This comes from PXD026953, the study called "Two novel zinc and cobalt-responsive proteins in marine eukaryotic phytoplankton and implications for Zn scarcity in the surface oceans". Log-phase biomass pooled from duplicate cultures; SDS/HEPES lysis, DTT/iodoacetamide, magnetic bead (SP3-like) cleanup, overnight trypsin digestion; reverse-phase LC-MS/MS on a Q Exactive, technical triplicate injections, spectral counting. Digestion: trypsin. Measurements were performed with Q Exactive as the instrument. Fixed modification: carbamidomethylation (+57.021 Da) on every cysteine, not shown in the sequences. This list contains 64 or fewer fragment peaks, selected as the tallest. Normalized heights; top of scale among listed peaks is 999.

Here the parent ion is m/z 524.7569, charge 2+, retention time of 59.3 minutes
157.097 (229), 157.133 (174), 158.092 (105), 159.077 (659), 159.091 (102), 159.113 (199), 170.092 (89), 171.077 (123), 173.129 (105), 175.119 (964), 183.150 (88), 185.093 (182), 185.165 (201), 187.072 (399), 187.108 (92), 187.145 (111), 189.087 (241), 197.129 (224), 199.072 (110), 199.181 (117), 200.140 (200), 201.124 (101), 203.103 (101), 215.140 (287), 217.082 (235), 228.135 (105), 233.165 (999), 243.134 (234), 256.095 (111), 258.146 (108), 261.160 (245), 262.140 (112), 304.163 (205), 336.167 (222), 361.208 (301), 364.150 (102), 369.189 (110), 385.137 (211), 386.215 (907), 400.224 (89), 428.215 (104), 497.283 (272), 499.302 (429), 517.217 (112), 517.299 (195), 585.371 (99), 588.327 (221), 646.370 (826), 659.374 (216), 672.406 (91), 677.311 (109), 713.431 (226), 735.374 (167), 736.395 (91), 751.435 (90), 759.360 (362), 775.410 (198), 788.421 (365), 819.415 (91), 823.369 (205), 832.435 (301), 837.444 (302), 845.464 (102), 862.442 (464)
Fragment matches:
y1-17: 158.092
a2: 159.077
y1: 175.119
b2: 187.072
b3-18: 256.095
internal-SEF: 364.150
y3-17: 369.189
b4-18: 385.137
y3: 386.215
y4: 499.302
y5: 646.370
y6: 775.410
y7: 862.442
Peptide matches:
1. DASEFLPNR - confident
PTMs: none | Monoisotopic mass: 1047.4985 Da | Precursor error: +0.7 ppm | Share of listed intensity explained: 36% | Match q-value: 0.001 | Observed mass: 1047.499 Da